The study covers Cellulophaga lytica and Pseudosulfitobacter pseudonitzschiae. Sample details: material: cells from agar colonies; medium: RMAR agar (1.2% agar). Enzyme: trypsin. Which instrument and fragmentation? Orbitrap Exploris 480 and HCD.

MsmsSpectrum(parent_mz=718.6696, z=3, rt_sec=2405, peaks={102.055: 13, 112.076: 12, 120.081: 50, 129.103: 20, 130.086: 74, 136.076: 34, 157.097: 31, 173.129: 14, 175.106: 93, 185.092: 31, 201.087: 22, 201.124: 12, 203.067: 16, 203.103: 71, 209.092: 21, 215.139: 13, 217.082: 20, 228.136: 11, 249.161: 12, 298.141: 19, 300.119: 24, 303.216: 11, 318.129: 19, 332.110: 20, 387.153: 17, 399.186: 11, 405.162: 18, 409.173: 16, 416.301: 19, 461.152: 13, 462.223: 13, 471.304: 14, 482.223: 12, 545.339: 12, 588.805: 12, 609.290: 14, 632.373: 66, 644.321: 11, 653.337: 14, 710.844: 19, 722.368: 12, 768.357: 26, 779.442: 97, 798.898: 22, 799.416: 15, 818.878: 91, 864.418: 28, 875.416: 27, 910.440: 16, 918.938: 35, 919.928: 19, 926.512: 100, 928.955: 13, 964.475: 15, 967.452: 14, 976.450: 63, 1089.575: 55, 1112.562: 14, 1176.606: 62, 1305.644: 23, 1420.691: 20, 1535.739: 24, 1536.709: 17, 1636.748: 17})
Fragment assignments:
102.055 → immonium E
120.081 → immonium F
136.076 → immonium Y
173.129 → SL-CO internal
175.106 → a2
185.092 → b2-H2O
201.124 → SL internal
203.067 → DS internal
203.103 → b2
215.139 → LT internal
217.082 → TD internal
300.119 → b3-H2O
303.216 → y2
318.129 → b3
332.110 → TDD internal
387.153 → b4-H2O
405.162 → b4
416.301 → y3
461.152 → TDDE internal
545.339 → y4
588.805 → y9^2+
632.373 → y5
644.321 → y10-H2O^2+
653.337 → y10^2+
710.844 → y11^2+
768.357 → y12^2+
779.442 → y6
818.878 → y13^2+
875.416 → y14^2+
918.938 → y15^2+
926.512 → y7
967.452 → y16-H2O^2+
976.450 → y16^2+
1089.575 → y8
1176.606 → y9
1305.644 → y10
1420.691 → y11
1636.748 → y13
Best candidate: TTDSLTDDESYFFSELKR
Chance of being right: 0.99
Next best: none found
Modified residues: none | Chemical formula: C94H140N22O36 | Calculated mass: 2152.9801 Da | Share of listed intensity explained: 72% | Cleavages seen: 15 of 17 | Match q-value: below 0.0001 | From protein: DNA mismatch repair protein MutS domain protein (Celly_1818, F0RC07) | Location: 466-483 | Organism: Cellulophaga lytica | Neutral mass: 2152.987 Da | Residues whose order the peaks leave open: K17-R18